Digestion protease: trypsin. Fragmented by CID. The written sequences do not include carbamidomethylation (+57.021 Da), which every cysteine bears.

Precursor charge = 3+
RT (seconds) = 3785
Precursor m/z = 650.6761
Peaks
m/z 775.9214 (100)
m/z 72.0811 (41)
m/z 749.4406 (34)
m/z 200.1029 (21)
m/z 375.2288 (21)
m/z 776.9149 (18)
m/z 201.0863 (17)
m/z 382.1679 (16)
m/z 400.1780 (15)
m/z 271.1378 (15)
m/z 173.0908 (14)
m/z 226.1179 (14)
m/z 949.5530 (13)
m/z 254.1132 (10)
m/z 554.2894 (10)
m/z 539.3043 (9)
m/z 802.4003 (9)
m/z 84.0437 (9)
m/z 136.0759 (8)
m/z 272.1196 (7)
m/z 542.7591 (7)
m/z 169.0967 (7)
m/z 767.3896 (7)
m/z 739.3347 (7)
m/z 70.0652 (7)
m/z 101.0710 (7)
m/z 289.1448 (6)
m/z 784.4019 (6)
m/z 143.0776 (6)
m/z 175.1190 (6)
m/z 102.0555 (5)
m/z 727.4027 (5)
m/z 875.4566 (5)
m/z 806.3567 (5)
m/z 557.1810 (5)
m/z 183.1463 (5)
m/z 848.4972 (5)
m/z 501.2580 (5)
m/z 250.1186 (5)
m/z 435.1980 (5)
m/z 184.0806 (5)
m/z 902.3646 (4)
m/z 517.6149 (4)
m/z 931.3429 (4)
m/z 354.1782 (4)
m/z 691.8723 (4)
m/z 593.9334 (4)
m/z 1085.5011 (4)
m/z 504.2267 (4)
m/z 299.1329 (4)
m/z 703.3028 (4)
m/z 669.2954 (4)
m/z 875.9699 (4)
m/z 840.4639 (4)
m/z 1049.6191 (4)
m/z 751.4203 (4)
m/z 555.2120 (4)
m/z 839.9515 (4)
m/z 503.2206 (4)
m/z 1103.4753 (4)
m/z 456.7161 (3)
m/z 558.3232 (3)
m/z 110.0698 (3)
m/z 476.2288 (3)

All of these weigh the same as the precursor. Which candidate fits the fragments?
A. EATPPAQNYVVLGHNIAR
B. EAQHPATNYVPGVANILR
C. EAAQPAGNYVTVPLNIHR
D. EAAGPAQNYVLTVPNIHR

Option C: EAAQPAGNYVTVPLNIHR. Tally of matched b and y ions: 3 for A, 3 for B, 15 for C and 9 for D.

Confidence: very strong
Fragment matches: imm. P (70.0652); imm. V (72.0811); imm. E-H2O (84.0437); imm. Q (101.0710); a1 (102.0555); imm. H (110.0698); imm. Y (136.0759); int(PA) (169.0967); a2 (173.0908); y1 (175.1190); int(AQ) (200.1029); b2 (201.0863); int(QP) (226.1179); b3-H2O (254.1132); int(AAQ) (271.1378); b3 (272.1196); int(QPAG) (354.1782); y6++ (375.2288); b4-H2O (382.1679); b4 (400.1780); int(PAGNY) (503.2206); y4 (539.3043); y12++ (691.8723); y13++ (727.4027); b8 (739.3347); y6 (749.4406); y14++ (775.9214); y15++ (839.9515); y7 (848.4972); y16++ (875.4566); y8 (949.5530); b11-NH3 (1085.5011)